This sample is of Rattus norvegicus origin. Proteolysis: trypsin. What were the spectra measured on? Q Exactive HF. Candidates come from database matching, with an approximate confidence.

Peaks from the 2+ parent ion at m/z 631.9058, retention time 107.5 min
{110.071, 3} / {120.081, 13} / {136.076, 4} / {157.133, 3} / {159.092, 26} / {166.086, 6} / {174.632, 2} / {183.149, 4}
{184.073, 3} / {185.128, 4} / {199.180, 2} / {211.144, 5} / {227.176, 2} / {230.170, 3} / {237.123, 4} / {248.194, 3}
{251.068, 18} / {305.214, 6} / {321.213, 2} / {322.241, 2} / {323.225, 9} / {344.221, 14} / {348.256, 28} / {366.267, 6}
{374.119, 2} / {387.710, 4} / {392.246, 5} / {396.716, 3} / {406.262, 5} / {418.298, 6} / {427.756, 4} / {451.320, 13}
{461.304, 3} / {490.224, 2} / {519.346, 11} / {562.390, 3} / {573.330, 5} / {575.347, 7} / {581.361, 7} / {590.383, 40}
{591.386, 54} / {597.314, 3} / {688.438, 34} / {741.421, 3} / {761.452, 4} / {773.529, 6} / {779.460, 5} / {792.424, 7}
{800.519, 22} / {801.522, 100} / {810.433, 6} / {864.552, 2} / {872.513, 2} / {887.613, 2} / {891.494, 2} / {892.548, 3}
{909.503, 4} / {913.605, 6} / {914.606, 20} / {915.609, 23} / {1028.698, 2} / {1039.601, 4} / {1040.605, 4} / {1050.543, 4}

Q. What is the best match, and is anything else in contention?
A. [+304.2071]-TLAPLLLAF (confidence 0.99)

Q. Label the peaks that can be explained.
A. y1 166.09, y2 237.12, b1 406.26, b2 519.35, b3 590.38, b5 800.52, b6 913.61, a3 562.39, imm. F 120.08, tag ion 305.21

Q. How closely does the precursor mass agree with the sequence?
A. The error is 0.0 ppm, given a calculated m/z of 631.9058.

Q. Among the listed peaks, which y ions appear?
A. y1 and y2.

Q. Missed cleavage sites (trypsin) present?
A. There are none.